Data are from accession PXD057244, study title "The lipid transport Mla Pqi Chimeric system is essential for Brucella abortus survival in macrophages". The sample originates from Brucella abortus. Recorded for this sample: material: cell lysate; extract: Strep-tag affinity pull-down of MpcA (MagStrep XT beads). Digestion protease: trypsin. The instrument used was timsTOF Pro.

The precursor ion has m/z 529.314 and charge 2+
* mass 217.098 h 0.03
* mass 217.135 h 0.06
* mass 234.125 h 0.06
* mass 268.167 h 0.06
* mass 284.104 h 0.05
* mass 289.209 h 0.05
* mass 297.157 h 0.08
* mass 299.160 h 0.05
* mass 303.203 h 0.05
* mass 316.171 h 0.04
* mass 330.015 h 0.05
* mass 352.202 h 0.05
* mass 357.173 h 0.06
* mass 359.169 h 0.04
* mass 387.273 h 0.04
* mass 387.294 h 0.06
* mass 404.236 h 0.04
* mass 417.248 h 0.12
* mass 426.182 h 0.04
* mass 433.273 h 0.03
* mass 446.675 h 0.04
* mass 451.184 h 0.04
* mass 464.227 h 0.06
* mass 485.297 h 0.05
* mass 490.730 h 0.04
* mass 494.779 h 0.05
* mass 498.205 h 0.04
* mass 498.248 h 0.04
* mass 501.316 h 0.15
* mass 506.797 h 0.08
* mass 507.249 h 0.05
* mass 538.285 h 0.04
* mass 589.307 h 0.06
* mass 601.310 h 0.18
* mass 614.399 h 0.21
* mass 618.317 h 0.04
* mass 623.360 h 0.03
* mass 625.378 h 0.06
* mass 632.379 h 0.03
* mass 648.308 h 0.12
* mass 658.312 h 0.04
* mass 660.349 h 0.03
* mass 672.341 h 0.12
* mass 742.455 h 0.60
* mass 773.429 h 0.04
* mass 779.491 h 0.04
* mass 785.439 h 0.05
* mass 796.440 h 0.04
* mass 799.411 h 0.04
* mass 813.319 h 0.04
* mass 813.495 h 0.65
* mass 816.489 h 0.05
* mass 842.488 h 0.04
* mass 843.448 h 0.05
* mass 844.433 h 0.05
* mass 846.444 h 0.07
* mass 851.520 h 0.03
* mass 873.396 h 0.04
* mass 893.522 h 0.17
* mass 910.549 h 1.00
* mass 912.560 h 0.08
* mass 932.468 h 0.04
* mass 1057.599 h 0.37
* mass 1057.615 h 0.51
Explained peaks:
387.273: y3 +VLR
501.316: y4 +N
614.399: y5 +L
742.455: y6 +Q
813.495: y7 +A
910.549: y8 +P
893.522: y8-NH3
217.135: a2
1057.615: prec
297.157: internal-PAQ
Leading candidate: FPAQLNVLR
P(correct): 99%
Next best: none
Modifications: none | Molecular formula: C49H80N14O12 | Monoisotopic mass: 1056.6080 Da | Matched intensity: 52% | Backbone bonds with an ion: 6 of 8 | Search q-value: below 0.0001 | Order not shown by the fragments: V7-R9